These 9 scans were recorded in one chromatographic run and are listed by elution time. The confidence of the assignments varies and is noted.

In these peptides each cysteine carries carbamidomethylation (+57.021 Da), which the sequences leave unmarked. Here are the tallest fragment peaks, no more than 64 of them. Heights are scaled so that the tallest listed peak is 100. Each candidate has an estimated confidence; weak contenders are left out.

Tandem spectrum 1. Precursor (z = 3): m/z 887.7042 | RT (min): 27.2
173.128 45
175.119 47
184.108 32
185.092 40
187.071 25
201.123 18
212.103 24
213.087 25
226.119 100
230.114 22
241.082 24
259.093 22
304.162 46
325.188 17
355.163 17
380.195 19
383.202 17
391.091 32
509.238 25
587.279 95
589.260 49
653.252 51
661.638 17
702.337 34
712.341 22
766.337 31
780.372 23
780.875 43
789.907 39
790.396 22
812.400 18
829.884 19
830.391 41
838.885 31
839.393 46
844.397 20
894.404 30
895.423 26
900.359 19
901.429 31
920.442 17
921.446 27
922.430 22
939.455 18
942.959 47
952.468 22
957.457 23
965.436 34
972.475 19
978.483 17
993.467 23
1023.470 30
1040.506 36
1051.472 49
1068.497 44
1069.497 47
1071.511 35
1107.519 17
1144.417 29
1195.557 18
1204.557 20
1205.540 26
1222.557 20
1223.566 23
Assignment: SLNPQKS[+79.9663]GEEEDSGSAAQLGM[+15.9949]CNR
ID confidence: unlikely
Lower-ranked matches: SLNPQKSGEEEDSGS[+79.9663]AAQLGM[+15.9949]CNR - unlikely; SLNPQKSGEEEDS[+79.9663]GSAAQLGM[+15.9949]CNR - unlikely; S[+79.9663]LNPQKSGEEEDSGSAAQLGM[+15.9949]CNR - unlikely
Localization is not certain.
Precursor neutral mass: 2660.091 Da
Fragment annotation (top candidate): 173.128 (a(2)); 175.119 (y(1)); 201.123 (b(2)); 653.252 (y(5)); 702.337 (y(6)-CH4SO); 766.337 (y(6)); 894.404 (y(7)); 901.429 (y(8)-CH4SO); 965.436 (y(8)); 972.475 (y(9)-CH4SO)

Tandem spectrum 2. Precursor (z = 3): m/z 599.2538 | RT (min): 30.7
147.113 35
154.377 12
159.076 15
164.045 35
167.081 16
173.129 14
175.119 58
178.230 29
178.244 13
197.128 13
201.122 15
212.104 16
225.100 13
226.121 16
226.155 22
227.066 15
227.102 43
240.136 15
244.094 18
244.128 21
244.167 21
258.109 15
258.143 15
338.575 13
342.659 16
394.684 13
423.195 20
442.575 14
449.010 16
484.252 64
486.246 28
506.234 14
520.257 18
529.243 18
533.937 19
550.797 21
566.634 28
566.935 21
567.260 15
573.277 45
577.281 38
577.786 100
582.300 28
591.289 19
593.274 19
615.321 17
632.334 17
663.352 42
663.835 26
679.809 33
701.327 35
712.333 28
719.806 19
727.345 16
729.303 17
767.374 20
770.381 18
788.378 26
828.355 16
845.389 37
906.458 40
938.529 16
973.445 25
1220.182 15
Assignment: IKS[+79.9663]FDS[+79.9663]LGSQSSHSR
ID confidence: probable
Precursor neutral mass: 1794.740 Da
Fragment annotation: 175.119 (y(1)); 342.659 (y(6)-NH3++); 394.684 (y(7)++); 423.195 (y(8)++); 486.246 (y(4)); 573.277 (y(5)); 701.327 (y(6)); 788.378 (y(7)); 828.355 (y(8)-NH3); 845.389 (y(8))

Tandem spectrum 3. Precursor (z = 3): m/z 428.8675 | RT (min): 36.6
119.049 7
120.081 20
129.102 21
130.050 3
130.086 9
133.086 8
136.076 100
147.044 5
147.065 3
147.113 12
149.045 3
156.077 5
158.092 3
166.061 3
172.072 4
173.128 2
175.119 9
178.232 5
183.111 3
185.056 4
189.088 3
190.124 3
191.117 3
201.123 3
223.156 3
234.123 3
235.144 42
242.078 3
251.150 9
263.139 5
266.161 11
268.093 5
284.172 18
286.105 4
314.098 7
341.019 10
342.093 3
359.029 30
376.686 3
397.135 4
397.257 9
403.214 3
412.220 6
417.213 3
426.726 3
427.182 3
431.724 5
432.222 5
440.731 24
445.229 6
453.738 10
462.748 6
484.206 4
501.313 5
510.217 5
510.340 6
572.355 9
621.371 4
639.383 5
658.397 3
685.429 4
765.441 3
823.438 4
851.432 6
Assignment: YVTS[+79.9663]DELLHK
ID confidence: probable
Precursor neutral mass: 1283.581 Da
Fragment annotation: 129.102 (y(1)-H2O); 130.086 (y(1)-NH3); 136.076 (Y immonium); 147.113 (y(1)); 173.128 (internal-VT-CO); 183.111 (internal-VT-H2O); 201.123 (internal-VT); 223.156 (internal-LH-CO); 235.144 (a(2)); 251.150 (internal-LH); 263.139 (b(2)); 266.161 (y(2)-H2O); 284.172 (y(2)); 397.257 (y(3)); 412.220 (y(7)-H3PO4++); 462.748 (y(8)-H3PO4++); 510.340 (y(4)); 621.371 (y(5)-H2O); 639.383 (y(5)); 823.438 (y(7)-H3PO4)

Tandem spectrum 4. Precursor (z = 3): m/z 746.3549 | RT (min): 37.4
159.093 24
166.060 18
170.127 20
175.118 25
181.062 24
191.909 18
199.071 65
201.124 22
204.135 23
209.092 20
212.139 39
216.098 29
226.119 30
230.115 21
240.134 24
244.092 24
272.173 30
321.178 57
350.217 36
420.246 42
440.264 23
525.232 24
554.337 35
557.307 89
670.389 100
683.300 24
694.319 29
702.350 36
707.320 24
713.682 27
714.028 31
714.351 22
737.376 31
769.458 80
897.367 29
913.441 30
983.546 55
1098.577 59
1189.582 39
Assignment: KTSLDGS[+79.9663]QNQDDVVLHVSSK
ID confidence: possible
Lower-ranked matches: KTS[+79.9663]LDGSQNQDDVVLHVSSK - unlikely; KT[+79.9663]SLDGSQNQDDVVLHVSSK - unlikely
Localization is not certain.
Precursor neutral mass: 2236.043 Da
Fragment annotation (top candidate): 159.093 (b(3)++); 201.124 (internal-SL); 212.139 (b(2)-H2O); 216.098 (internal-QD-CO); 244.092 (internal-QD); 321.178 (y(3)); 350.217 (internal-VLH); 420.246 (y(4)); 557.307 (y(5)); 670.389 (y(6)); 713.682 (parent-H3PO4+++); 769.458 (y(7)); 897.367 (b(8)); 913.441 (b(9)-H3PO4); 983.546 (y(9)); 1098.577 (y(10))

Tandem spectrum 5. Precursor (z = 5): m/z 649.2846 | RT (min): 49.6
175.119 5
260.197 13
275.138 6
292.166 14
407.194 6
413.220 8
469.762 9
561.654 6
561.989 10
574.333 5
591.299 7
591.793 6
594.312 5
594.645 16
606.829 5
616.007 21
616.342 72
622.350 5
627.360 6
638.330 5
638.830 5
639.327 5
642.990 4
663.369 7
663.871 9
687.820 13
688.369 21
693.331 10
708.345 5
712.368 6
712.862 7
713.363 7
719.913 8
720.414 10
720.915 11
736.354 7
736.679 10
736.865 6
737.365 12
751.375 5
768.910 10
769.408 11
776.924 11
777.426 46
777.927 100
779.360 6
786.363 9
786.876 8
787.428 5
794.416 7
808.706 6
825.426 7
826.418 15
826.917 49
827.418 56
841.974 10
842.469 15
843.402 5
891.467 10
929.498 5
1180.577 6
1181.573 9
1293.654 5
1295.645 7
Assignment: KS[+79.9663]HSANDSEEFFREDDSGADLHNATNLR
ID confidence: unlikely
Lower-ranked matches: KSHS[+79.9663]ANDSEEFFREDDSGADLHNATNLR - unlikely; KSHSANDS[+79.9663]EEFFREDDSGADLHNATNLR - unlikely; KSHSANDSEEFFREDDS[+79.9663]GADLHNATNLR - unlikely
Localization is not certain.
Precursor neutral mass: 3241.387 Da
Fragment annotation (top candidate): 175.119 (y(1)); 413.220 (y(7)++); 469.762 (y(8)++); 574.333 (y(5)); 591.299 (y(11)++); 688.369 (y(6)); 693.331 (y(18)+++); 736.354 (y(19)+++); 779.360 (y(20)+++); 825.426 (y(7))

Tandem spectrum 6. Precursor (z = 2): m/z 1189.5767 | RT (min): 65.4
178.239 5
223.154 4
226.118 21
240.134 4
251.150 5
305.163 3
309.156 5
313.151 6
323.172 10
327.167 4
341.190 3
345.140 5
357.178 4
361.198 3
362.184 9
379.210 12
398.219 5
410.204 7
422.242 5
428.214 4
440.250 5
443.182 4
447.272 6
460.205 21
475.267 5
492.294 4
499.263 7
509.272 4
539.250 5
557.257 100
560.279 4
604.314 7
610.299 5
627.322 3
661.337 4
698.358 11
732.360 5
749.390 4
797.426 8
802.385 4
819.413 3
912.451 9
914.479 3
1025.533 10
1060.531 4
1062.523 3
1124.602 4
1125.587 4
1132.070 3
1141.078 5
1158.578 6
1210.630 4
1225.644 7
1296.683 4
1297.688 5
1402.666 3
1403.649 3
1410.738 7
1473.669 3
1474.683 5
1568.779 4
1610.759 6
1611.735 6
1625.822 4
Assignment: S[+79.9663]LGSLSQGSANATVLDVAQTGGHK
ID confidence: likely
Lower-ranked matches: SLGS[+79.9663]LSQGSANATVLDVAQTGGHK - unlikely; SLGSLS[+79.9663]QGSANATVLDVAQTGGHK - unlikely
Localization is not certain.
Precursor neutral mass: 2377.139 Da
Fragment annotation (top candidate): 240.134 (b(3)-H3PO4); 327.167 (b(4)-H3PO4); 341.190 (y(3)); 398.219 (y(4)); 440.250 (b(5)-H3PO4); 499.263 (y(5)); 604.314 (y(12)-H2O++); 610.299 (y(6)-NH3); 627.322 (y(6)); 698.358 (y(7)); 797.426 (y(8)); 912.451 (y(9)); 1025.533 (y(10)); 1124.602 (y(11)); 1225.644 (y(12)); 1296.683 (y(13)); 1297.688 (y(13) 13C); 1410.738 (y(14)); 1568.779 (y(16)); 1625.822 (y(17))

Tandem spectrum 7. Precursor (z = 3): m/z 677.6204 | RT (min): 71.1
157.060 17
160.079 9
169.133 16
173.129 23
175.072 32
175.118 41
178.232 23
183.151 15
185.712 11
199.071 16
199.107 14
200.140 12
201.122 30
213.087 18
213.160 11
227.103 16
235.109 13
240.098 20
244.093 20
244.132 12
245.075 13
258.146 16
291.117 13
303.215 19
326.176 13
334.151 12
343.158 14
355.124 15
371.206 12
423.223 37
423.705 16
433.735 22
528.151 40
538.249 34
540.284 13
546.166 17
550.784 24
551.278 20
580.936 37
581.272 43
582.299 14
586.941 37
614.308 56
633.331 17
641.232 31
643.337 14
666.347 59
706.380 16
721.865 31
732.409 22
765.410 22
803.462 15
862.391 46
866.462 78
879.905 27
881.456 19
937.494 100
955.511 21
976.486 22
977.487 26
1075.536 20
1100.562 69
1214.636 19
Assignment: SSS[+79.9663]SCNDLYATVKDFEK
ID confidence: possible
Lower-ranked matches: SSSS[+79.9663]CNDLYATVKDFEK - unlikely
Localization is not certain.
Precursor neutral mass: 2029.839 Da
Fragment annotation (top candidate): 157.060 (b(2)-H2O); 175.072 (b(2)); 244.093 (b(3)-H3PO4); 258.146 (y(2)-H2O); 423.223 (y(3)); 433.735 (y(7)++); 538.249 (y(4)); 550.784 (y(9)++); 666.347 (y(5)); 721.865 (y(12)++); 765.410 (y(6)); 866.462 (y(7)); 879.905 (y(15)-H3PO4++); 937.494 (y(8)); 1100.562 (y(9))

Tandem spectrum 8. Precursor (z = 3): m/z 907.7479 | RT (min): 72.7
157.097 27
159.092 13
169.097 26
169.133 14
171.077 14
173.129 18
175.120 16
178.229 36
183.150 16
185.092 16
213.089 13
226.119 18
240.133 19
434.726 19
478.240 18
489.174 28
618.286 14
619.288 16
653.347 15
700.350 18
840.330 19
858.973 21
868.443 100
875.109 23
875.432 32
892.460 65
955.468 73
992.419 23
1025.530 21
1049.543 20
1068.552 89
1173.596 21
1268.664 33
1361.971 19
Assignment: SPCGSPGQS[+79.9663]PPTGYSILSPAHFSGPR
ID confidence: likely
Lower-ranked matches: SPCGS[+79.9663]PGQSPPTGYSILSPAHFSGPR - unlikely
Localization is not certain.
Precursor neutral mass: 2720.222 Da
Fragment annotation (top candidate): 157.097 (a(2)); 169.097 (internal-PA); 175.120 (y(1)); 185.092 (b(2)); 434.726 (y(8)++); 478.240 (y(9)++); 489.174 (b(5)); 700.350 (y(6)); 840.330 (b(9)-H3PO4); 868.443 (y(8)); 892.460 (y(17)++); 955.468 (y(9)); 1068.552 (y(10)); 1268.664 (y(12))

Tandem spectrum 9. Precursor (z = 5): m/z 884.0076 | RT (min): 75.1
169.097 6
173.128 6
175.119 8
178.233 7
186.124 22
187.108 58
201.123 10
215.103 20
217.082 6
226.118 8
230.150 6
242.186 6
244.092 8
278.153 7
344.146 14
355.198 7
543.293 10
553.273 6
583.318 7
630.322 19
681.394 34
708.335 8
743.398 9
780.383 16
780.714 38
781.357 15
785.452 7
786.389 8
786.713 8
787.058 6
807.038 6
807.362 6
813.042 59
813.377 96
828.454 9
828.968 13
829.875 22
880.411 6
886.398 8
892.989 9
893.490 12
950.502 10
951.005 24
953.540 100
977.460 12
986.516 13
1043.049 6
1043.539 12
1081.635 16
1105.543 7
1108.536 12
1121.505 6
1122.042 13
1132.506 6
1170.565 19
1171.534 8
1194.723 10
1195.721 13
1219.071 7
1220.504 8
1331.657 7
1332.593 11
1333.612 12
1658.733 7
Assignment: DVEMGNS[+79.9663]VIEENEMKKPYQLIAQDNEPEKPVADSETKM
ID confidence: possible
Lower-ranked matches: DVEMGNSVIEENEMKKPY[+79.9663]QLIAQDNEPEKPVADSETKM - unlikely
Localization is not certain.
Precursor neutral mass: 4415.002 Da
Fragment annotation (top candidate): 187.108 (a(2)); 215.103 (b(2)); 278.153 (y(2)); 344.146 (b(3)); 553.273 (y(10)++); 880.411 (y(8)); 977.460 (y(9)); 1105.543 (y(10)); 1122.042 (y(20)++); 1331.657 (y(12))

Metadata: The origin of the sample is Mus musculus. Conditions of this sample: strain: C57; material: sensorimotor cortex homogenate; treatment: alpha-synuclein preformed fibrils; time: 3 months post-injection; extract: phosphopeptide enrichment (PolyMAC). Enzyme used for proteolysis: trypsin. The spectra come from Orbitrap Fusion Lumos, and fragmentation was by HCD.